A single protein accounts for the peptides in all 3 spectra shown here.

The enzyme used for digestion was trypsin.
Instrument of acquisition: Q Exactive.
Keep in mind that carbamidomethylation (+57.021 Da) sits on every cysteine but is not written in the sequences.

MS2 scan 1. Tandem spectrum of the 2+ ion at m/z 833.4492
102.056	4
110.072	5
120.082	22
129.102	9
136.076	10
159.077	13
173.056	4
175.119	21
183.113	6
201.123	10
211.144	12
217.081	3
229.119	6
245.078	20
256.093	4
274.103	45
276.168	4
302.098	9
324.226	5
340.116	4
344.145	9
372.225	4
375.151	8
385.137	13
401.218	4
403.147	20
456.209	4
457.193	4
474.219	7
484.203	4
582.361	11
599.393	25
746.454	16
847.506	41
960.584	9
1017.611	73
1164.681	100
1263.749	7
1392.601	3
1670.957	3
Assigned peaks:
| m/z | ion |
|---|---|
| 175.119 | y1 +R |
| 276.168 | y2 +T |
| 599.393 | y5 +PLI |
| 746.454 | y6 +F |
| 847.506 | y7 +T |
| 960.584 | y8 +L |
| 1017.611 | y9 +G |
| 1164.681 | y10 +F |
| 1263.749 | y11 +V |
| 159.077 | b2 +TG |
| 274.103 | b3 +D |
| 403.147 | b4 +E |
| 372.225 | y3-NH3 |
| 582.361 | y5-NH3 |
| 256.093 | b3-H2O |
| 385.137 | b4-H2O |
| 484.203 | b5-H2O |
| 375.151 | a4 |
| 173.056 | int(GD) |
| 201.123 | int(EV-CO) |
| 211.144 | int(PL) |
| 217.081 | int(DE-CO) |
| 229.119 | int(EV) |
| 245.078 | int(DE) |
| 302.098 | int(GDE) |
| 324.226 | int(PLI) |
| 344.145 | int(DEV) |
| 102.056 | E immonium |
| 120.082 | F immonium |
Putative IDs:
1. TGDEVFGLTFPLITR: almost certain, 99%

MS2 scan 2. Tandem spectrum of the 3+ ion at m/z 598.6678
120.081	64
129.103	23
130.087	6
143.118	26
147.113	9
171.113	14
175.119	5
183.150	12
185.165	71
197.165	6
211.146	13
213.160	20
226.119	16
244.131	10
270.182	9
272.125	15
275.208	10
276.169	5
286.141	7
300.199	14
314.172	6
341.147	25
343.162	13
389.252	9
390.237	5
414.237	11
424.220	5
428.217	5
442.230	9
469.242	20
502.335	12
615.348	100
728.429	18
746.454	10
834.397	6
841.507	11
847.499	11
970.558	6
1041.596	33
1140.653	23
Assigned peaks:
| m/z | ion |
|---|---|
| 175.119 | y1 +R |
| 276.169 | y2 +T |
| 389.252 | y3 +I |
| 502.335 | y4 +L |
| 300.199 | y5^2 +P |
| 746.454 | y6 +F |
| 847.499 | y7 +T |
| 834.397 | b8 |
| 120.081 | F immonium |
Putative IDs:
1. KTGDEVFGLTFPLITR: almost certain, 99%
Probable second peptide in the scan: IVGIGDVVAELLPQDKK (3+, m/z 598.69): y1 147.113, b2 213.160, b3 270.182, y2 275.208, y3 390.237, y5 615.348, y6 728.429, y8 970.558, y9 1041.596

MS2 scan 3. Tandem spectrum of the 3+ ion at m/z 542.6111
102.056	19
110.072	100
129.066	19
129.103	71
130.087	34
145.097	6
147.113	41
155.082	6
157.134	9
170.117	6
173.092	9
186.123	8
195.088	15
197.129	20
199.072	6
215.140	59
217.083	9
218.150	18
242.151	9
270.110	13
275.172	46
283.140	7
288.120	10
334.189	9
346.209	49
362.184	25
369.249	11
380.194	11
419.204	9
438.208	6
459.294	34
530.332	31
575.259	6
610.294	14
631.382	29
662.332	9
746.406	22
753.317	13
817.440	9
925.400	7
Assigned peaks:
| m/z | ion |
|---|---|
| 147.113 | y1 +K |
| 218.150 | y2 +A |
| 275.172 | y3 +G |
| 346.209 | y4 +A |
| 459.294 | y5 +L |
| 530.332 | y6 +A |
| 631.382 | y7 +T |
| 746.406 | y8 +D |
| 817.440 | y9 +A |
| 380.194 | b3 +EIH |
| 129.103 | y1-H2O |
| 130.087 | y1-NH3 |
| 362.184 | b3-H2O |
| 419.204 | b4-H2O |
| 662.332 | b6-H2O |
| 575.259 | b11-H2O^2 |
| 102.056 | a1 |
| 215.140 | a2 |
| 129.066 | int(AG) |
| 145.097 | int(TA-CO) |
| 155.082 | int(TA-H2O) |
| 173.092 | int(TA) |
| 186.123 | int(GK) |
| 195.088 | int(HG) |
| 199.072 | int(DT-H2O) |
| 217.083 | int(DT) |
| 242.151 | int(LAG) |
| 270.110 | int(ADT-H2O) |
| 288.120 | int(ADT) |
| 438.208 | int(HGKD) |
| 110.072 | H immonium |
Putative IDs:
1. EIHGKDEADTALAGAK: almost certain, 99%

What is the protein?
Tyrosine--tRNA ligase (tyrS, A0AA87NVM3, Treponema medium).

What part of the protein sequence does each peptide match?
KTGDEVFGLTFPLITR (224-239), TGDEVFGLTFPLITR (225-239), EIHGKDEADTALAGAK (314-329).

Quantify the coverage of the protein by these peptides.
The coverage comes to 32 of 424 residues, or 8%.